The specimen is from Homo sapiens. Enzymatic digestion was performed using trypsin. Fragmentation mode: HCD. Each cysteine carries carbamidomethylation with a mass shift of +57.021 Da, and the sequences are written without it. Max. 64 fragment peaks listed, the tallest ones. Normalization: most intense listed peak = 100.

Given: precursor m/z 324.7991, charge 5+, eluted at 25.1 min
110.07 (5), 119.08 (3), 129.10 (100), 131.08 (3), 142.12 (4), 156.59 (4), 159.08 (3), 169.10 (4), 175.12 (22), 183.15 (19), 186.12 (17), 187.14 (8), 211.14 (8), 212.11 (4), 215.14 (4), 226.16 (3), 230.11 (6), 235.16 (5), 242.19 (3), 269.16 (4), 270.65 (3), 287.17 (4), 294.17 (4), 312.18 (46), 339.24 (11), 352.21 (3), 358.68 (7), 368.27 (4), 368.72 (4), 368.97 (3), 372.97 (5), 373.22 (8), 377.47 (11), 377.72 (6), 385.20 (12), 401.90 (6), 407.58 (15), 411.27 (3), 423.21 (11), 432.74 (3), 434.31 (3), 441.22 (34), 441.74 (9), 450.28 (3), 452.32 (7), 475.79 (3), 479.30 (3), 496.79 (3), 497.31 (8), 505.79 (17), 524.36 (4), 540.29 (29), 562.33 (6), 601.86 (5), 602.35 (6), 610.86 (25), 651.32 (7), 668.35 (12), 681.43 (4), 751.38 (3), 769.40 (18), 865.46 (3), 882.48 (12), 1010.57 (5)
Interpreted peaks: 110.07 H immonium, 131.08 int TG-CO, 156.59 y2(2+), 159.08 int TG, 175.12 y1, 183.15 int PI-CO, 186.12 int GK, 187.14 a2, 211.14 int PI, 212.11 y3-H2O(2+), 215.14 b2, 226.16 int KP, 230.11 int TQ, 242.19 int IK, 269.16 int TGK-H2O, 270.65 y4(2+), 287.17 int TGK, 294.17 y2-H2O, 312.18 y2, 339.24 int KPI, 385.20 y6(2+), 407.58 y10(3+), 423.21 y3-H2O, 432.74 y7-H2O(2+), 441.22 y3, 441.74 y7(2+), 450.28 y11(3+), 452.32 int PIKL, 479.30 b5-H2O, 496.79 y8-H2O(2+), 497.31 b5, 505.79 y8(2+), 540.29 y4, 562.33 y9(2+), 601.86 y10-H2O(2+), 602.35 y10-NH3(2+), 610.86 y10(2+), 651.32 y5-NH3, 668.35 y5, 681.43 int PIKLTQ, 769.40 y6, 865.46 y7-NH3, 882.48 y7, 1010.57 y8
Call: ITGKPIKLTQVEHR
Confidence in the match: 99%
Also possible: nothing close
Precursor mass error: +4.5 ppm
Share of listed intensity explained: 70%
Source protein: Pigment epithelium-derived factor (SERPINF1, P36955)
Protein's organism: Homo sapiens
Stretches of unproven order: I1-T2